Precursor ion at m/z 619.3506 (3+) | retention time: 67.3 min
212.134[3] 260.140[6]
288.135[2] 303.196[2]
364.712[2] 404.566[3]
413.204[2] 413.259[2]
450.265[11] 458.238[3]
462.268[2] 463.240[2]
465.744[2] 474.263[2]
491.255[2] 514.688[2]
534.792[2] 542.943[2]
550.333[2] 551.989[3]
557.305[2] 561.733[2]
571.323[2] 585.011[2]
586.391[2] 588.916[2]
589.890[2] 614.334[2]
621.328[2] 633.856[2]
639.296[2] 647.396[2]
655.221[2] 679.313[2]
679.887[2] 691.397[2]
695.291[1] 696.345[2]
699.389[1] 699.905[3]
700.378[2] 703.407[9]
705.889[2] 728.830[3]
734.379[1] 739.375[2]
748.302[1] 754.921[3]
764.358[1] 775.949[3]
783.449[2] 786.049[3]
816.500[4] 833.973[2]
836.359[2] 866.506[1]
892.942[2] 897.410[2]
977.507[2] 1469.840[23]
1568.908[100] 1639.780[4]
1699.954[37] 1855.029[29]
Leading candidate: (+57.02)-VMVALREPSLGPVFGVK
Assignment confidence: 80%
Other candidates: VM(+57.02)VALREPSLGPVFGVK - 5%
Precursor neutral mass: 1855.030 Da
Identified fragments, assuming the first: 1568.908: y(15), 1699.954: y(16), 1469.840: y(14), 450.265: y(4), 703.407: y(7), 260.140: a(2), 816.500: y(8), 699.905: y(13)²⁺, 458.238: b(4), 775.949: y(15)-H2O²⁺, 288.135: b(2), 303.196: y(3), 571.323: b(5), 691.397: y(13)-NH3²⁺

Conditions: Protein cleavage by trypsin.